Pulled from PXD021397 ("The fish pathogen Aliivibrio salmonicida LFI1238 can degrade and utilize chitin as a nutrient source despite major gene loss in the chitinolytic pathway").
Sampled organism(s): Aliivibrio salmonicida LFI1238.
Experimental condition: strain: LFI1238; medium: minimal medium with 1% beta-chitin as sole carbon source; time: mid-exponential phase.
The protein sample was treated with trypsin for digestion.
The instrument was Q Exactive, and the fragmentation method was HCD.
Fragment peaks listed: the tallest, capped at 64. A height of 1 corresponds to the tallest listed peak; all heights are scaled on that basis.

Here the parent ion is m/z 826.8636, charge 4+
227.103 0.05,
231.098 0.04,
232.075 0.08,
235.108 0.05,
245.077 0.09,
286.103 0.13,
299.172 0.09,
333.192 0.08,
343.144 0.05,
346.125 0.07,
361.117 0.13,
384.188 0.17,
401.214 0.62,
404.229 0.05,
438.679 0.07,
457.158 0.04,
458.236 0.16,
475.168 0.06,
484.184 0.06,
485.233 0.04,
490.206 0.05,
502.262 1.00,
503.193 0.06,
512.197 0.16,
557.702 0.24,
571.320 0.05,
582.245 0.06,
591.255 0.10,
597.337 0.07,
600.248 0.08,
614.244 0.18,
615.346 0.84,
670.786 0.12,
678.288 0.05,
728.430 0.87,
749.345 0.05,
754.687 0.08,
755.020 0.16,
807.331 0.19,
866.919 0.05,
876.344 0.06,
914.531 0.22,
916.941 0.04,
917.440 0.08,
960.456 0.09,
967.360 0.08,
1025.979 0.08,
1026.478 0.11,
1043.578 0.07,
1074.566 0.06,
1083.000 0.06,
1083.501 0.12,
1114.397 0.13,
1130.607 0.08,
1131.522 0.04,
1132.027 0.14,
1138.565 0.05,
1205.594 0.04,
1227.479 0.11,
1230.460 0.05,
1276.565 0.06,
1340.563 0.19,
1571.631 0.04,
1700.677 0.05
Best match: M[Oxidation]RGETSEC[Carbamidomethyl]M[Oxidation]LLC[Carbamidomethyl]AETEDESESVLLTPER, 99%
Modified residues: oxidation on M1, carbamidomethylation on C8, oxidation on M9 and carbamidomethylation on C12; Theoretical neutral mass: 3303.4251 Da; Error: +0.1 ppm; Explained intensity: 73%; Backbone bonds with an ion: 17 of 27; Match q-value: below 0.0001
Fragment assignments: {"227.10": "int PE", "231.10": "int ET", "232.08": "int C[Carbamidomethyl]A", "245.08": "int ED", "299.17": "y5-H2O++", "346.13": "int TED", "361.12": "int C[Carbamidomethyl]AE", "384.19": "y3-NH3+", "401.21": "y3+", "475.17": "int ETED", "484.18": "b8++", "485.23": "y4-NH3+", "490.21": "b4+", "502.26": "y4+", "557.70": "b9++", "591.26": "b5+", "597.34": "y5-H2O+", "614.24": "b10++", "615.35": "y5+", "670.79": "b11++", "678.29": "b6+", "728.43": "y6+", "807.33": "b7+", "914.53": "y8+", "967.36": "b8+", "1043.58": "y9+", "1114.40": "b9+", "1130.61": "y10+", "1227.48": "b10+", "1230.46": "b21-H2O++", "1276.57": "b11-CH4SO+", "1340.56": "b11+", "1571.63": "b13+", "1700.68": "b14+"}